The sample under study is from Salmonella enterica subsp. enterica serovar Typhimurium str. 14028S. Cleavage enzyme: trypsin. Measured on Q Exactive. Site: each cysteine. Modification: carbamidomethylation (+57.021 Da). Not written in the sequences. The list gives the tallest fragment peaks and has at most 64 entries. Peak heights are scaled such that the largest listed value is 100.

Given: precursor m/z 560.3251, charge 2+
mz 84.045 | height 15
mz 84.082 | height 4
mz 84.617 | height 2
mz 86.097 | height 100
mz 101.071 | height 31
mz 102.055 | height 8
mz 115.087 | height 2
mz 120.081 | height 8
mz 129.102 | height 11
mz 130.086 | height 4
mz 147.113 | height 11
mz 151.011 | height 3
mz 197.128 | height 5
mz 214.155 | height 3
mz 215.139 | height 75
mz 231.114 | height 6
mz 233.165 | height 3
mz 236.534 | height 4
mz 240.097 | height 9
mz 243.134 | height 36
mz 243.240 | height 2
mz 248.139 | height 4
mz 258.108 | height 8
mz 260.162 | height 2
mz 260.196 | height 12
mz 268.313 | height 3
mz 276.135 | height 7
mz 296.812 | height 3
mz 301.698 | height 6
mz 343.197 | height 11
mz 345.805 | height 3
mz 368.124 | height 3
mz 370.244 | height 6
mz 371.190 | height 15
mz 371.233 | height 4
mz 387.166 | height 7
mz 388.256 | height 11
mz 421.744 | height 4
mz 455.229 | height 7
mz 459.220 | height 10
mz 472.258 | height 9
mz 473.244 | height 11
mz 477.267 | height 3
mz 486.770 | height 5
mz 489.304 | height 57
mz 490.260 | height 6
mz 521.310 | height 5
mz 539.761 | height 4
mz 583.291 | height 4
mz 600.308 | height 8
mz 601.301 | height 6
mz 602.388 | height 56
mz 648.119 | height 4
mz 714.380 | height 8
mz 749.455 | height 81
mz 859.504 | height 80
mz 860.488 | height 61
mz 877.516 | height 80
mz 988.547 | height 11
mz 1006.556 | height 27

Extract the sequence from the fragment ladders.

The precursor sits at m/z 560.3251 with charge 2+, so the neutral mass is 1118.636 Da.

y ions read from the C-terminal end; the starting point is water plus a proton (19.018):
y1 147.113: +128.095 = K
y2 260.196: +113.083 = L/I
y3 388.256: +128.060 = Q
y4 489.304: +101.048 = T
y5 602.388: +113.084 = L/I
y6 749.455: +147.067 = F
y7 877.516: +128.061 = Q
y8 1006.556: +129.040 = E
Whole peptide (MH+) minus the last y ion: 113.09 = L/I

b ions: N-terminus first, starting mass one proton (1.007):
b2 243.134: +242.127 = a gap (could be E + L/I, or K + N, in either order)
b3 371.190: +128.056 = Q

The matching peptide is LEQFLTQIK; 1118.634 Da is its calculated mass. Caveat: nothing in these steps tells L from I.

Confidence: 99%
Annotation:
147.113  y1+
260.196  y2+
388.256  y3+
489.304  y4+
602.388  y5+
301.698  y5++
749.455  y6+
877.516  y7+
1006.556  y8+
243.134  b2+
371.190  b3+
129.102  y1-H2O+
130.086  y1-NH3+
370.244  y3-H2O+
371.233  y3-NH3+
859.504  y7-H2O+
860.488  y7-NH3+
988.547  y8-H2O+
714.380  b6-H2O+
215.139  a2+
343.197  a3+
240.097  int(EQ-H2O)
248.139  int(QF-CO)
258.108  int(EQ)
276.135  int(QF)
84.045  immonium E-H2O
84.082  immonium K-NH3
86.097  immonium L/I
101.071  immonium Q
102.055  immonium E
120.081  immonium F